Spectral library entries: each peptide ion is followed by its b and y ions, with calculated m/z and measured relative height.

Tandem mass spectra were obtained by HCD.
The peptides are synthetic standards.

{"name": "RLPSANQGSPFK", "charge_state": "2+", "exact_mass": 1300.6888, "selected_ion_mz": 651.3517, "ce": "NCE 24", "mz": [147.113, 270.192, 294.181, 391.234, 456.238, 478.266, 504.765, 525.314, 535.287, 578.299, 639.357, 767.416, 824.437, 911.469, 1032.511, 1145.595, 1155.591], "intensity": [23, 14, 5, 73, 7, 8, 6, 5, 6, 4, 7, 10, 11, 100, 19, 7, 31], "ion": ["y1", "b2", "y2", "y3", "b9++", "y4", "b10++", "b5", "y5", "b11++", "b6", "b7", "b8", "b9", "y10", "y11", "b11"]}

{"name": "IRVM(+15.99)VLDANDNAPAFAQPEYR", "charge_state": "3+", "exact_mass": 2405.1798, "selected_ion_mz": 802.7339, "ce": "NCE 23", "mz": [175.119, 270.192, 282.642, 338.182, 346.672, 364.728, 422.241, 455.725, 457.760, 467.225, 514.781, 516.296, 539.769, 564.278, 572.295, 575.288, 615.365, 629.316, 632.309, 664.835, 692.336, 713.361, 728.449, 746.844, 748.880, 763.373, 782.363, 822.414, 843.476, 857.933, 910.442, 914.513, 921.962, 981.479, 1028.556, 1078.532, 1143.583, 1149.569, 1257.626, 1263.612, 1328.663, 1378.639, 1496.753, 1714.858], "intensity": [2, 1, 1, 4, 1, 1, 1, 3, 1, 1, 2, 2, 100, 39, 8, 8, 2, 18, 2, 69, 13, 2, 6, 1, 5, 18, 1, 4, 4, 4, 14, 4, 5, 8, 2, 62, 4, 3, 4, 2, 28, 1, 1, 1], "ion": ["y1", "b2", "y4++", "y2", "y5++", "b6++", "b7++", "y7++", "b8++", "y3", "b9++", "b4", "y9++", "y4", "b10++", "y10++", "b5", "b11++", "y11++", "b12++", "y5", "b13++", "b6", "y13++", "b14++", "y6", "y14++", "b15++", "b7", "b16++", "y7", "b8", "b17++", "y8", "b9", "y9", "b10", "y10", "b11", "y11", "b12", "y12", "b14", "b16"]}

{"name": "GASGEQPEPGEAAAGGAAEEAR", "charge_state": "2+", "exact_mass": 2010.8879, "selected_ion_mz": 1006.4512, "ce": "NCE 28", "mz": [129.066, 175.119, 216.098, 246.156, 273.119, 375.199, 402.162, 504.241, 530.221, 575.278, 627.273, 628.797, 646.315, 693.318, 703.337, 741.845, 756.316, 760.358, 805.874, 831.396, 853.369, 898.906, 902.433, 910.390, 942.422, 973.470, 1039.433, 1102.512, 1110.470, 1159.534, 1181.507, 1252.544, 1256.587, 1309.566, 1385.629, 1437.624, 1482.682, 1508.661, 1610.740], "intensity": [1, 4, 3, 7, 2, 6, 25, 4, 34, 7, 4, 28, 4, 1, 6, 40, 28, 24, 11, 21, 1, 2, 18, 1, 5, 19, 5, 4, 3, 5, 4, 3, 93, 1, 6, 1, 100, 1, 3], "ion": ["b2", "y1", "b3", "y2", "b4", "y3", "b5", "y4", "b6", "y5", "b7", "y14++", "y6", "y15++", "y7", "y16++", "b8", "y8", "y17++", "y9", "b9", "y19++", "y10", "b10", "y20++", "y11", "b11", "y12", "b12", "y13", "b13", "b14", "y14", "b15", "y15", "b17", "y16", "b18", "y17"]}

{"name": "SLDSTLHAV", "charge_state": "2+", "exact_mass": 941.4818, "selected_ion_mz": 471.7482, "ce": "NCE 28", "mz": [118.086, 189.123, 201.123, 316.150, 326.182, 428.232, 540.314, 627.346, 742.373], "intensity": [6, 5, 36, 11, 29, 2, 6, 25, 100], "ion": ["y1", "y2", "b2", "b3", "y3", "y8++", "y5", "y6", "y7"]}

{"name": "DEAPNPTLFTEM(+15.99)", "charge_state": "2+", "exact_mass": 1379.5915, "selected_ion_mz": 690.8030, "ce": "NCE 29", "mz": [166.053, 245.077, 295.096, 316.114, 396.144, 543.212, 656.296, 854.396, 1065.492], "intensity": [100, 61, 21, 18, 28, 34, 6, 18, 15], "ion": ["y1", "b2", "y2", "b3", "y3", "y4", "y5", "y7", "y9"]}

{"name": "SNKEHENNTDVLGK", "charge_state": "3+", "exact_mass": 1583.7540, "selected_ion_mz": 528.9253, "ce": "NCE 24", "mz": [147.113, 202.082, 204.134, 298.643, 316.684, 317.218, 330.177, 363.164, 373.706, 416.287, 420.186, 430.727, 459.220, 477.207, 495.249, 527.731, 531.314, 563.778, 585.245, 596.279, 628.299, 632.361, 634.779, 691.321, 692.347, 719.831, 725.321, 746.404, 749.368, 860.447, 953.407, 989.490, 1126.549, 1268.550], "intensity": [14, 29, 45, 16, 1, 18, 3, 40, 2, 31, 28, 3, 8, 29, 12, 13, 36, 20, 75, 23, 35, 30, 49, 25, 100, 15, 4, 22, 10, 29, 2, 8, 1, 1], "ion": ["y1", "b2", "y2", "b5++", "y6++", "y3", "b3", "b6++", "y7++", "y4", "b7++", "y8++", "b4", "b8++", "y9++", "b9++", "y5", "y10++", "b10++", "b5", "y11++", "y6", "b11++", "b12++", "y12++", "b13++", "b6", "y7", "y13++", "y8", "b8", "y9", "y10", "b11"]}

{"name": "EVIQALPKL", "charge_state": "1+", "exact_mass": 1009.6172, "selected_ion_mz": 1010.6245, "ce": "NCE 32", "mz": [229.118, 260.197, 342.202, 357.250, 470.261, 470.334, 541.298, 541.371, 654.382], "intensity": [26, 25, 13, 100, 30, 13, 97, 11, 24], "ion": ["b2", "y2", "b3", "y3", "b4", "y4", "b5", "y5", "b6"]}

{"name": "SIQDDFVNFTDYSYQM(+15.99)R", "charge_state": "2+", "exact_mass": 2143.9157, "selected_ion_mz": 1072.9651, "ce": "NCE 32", "mz": [175.119, 201.123, 329.182, 444.209, 559.236, 613.276, 700.308, 863.372, 978.399, 1079.446, 1226.515, 1340.558, 1439.626, 1586.694], "intensity": [27, 46, 16, 11, 32, 30, 47, 62, 33, 76, 55, 100, 36, 13], "ion": ["y1", "b2", "b3", "b4", "b5", "y4", "y5", "y6", "y7", "y8", "y9", "y10", "y11", "y12"]}